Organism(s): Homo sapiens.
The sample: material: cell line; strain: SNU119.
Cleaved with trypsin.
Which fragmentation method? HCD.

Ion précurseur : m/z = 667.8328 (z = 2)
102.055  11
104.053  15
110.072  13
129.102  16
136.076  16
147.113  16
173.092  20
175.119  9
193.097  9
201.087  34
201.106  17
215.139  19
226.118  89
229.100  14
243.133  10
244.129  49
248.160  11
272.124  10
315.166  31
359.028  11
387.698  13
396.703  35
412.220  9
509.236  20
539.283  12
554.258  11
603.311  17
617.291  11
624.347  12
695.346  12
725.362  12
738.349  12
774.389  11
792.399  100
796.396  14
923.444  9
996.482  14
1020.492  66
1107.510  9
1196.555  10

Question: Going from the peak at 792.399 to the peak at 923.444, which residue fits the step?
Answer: Between the peaks lies a gap of 131.045, matching methionine (M), for which the residue mass is 131.040.

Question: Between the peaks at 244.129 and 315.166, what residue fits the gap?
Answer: That is a gap of 71.037, so it matches alanine (A) (residue mass 71.037).

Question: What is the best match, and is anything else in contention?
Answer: (+43.01)-TVAPMPPAQDHK
Confidence in the match: 99%

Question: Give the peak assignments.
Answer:
- y1 +K, 147.11
- y6, 695.35
- y7 +P, 792.40
- y7 2+, 396.70
- y8 +M, 923.44
- y9 +P, 1020.49
- b2 +(+43.01)-TV, 244.13
- b3 +A, 315.17
- b4 +P, 412.22
- y1-H2O, 129.10
- y7-H2O, 774.39
- y7-H2O 2+, 387.70
- b2-H2O, 226.12
- internal PM-CO, 201.11
- internal PM, 229.10
- internal PPAQD, 509.24
- imm M, 104.05
- imm H, 110.07

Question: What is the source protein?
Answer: Trifunctional purine biosynthetic protein adenosine-3 (GART, P22102), residues 208 to 219.